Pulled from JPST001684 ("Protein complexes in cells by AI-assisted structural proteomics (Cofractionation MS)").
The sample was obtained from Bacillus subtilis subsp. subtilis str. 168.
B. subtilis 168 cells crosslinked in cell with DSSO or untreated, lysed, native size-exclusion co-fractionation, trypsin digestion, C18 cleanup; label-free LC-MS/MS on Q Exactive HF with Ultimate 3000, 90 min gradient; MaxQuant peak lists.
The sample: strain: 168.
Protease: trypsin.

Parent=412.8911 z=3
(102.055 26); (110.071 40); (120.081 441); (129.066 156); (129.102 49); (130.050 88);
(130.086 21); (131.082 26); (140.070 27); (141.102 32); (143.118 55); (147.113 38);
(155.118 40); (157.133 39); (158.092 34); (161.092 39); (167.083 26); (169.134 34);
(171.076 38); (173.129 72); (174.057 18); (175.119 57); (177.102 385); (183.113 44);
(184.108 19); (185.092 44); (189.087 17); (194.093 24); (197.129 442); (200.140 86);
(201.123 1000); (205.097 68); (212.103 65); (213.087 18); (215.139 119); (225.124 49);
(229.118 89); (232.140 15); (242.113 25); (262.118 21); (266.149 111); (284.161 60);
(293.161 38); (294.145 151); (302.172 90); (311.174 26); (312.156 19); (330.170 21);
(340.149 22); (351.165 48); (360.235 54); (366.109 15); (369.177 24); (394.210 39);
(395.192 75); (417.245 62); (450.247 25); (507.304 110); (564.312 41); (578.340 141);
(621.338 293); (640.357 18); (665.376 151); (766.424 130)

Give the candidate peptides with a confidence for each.
EIDLTSAFGRK (very strong)

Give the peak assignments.
102.055 (a1), 120.081 (immonium F), 129.102 (y1-H2O), 130.086 (y1-NH3), 147.113 (y1), 215.139 (a2), 225.124 (b2-H2O), 284.161 (internal LTS-H2O), 302.172 (internal LTS), 330.170 (a3), 340.149 (b3-H2O), 360.235 (y3), 507.304 (y4), 578.340 (y5), 665.376 (y6), 766.424 (y7)